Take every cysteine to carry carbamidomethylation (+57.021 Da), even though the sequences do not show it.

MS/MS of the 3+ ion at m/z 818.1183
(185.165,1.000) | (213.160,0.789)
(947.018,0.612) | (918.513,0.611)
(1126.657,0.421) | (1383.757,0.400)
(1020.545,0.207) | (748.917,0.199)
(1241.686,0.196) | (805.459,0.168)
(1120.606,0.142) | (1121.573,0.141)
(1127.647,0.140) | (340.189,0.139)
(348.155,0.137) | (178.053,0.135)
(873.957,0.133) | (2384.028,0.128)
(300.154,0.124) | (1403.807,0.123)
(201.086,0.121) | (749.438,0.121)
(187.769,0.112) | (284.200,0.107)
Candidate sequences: {"LVAEFGPEILAADGSLDRPVLAAK": "fairly high, 90%"}
PTMs: none; Monoisotopic mass: 2451.3373 Da; Explained intensity: 84%; Backbone bonds with an ion: 10 of 23; Protein: Dephospho-CoA kinase (coaE, A0A9R0P1Y8); Protein's organism: Amycolatopsis mediterranei; Precursor neutral mass: 2451.333 Da
Peaks accounted for: 185.165 is a2; 213.160 is b2; 947.018 is y19^2; 918.513 is y18^2; 1126.657 is y11; 1383.757 is y14; 1020.545 is y20^2; 748.917 is y15^2; 1241.686 is y12; 805.459 is y16^2; 1120.606 is y22^2; 340.189 is int. PEI; 348.155 is int. AEF; 300.154 is int. VAE; 201.086 is int. AE; 284.200 is b3

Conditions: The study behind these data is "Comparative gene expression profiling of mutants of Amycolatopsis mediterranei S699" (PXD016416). Derived from Amycolatopsis mediterranei S699. Recorded for this sample: material: cells. Proteolytic enzyme: trypsin. Run on Q Exactive.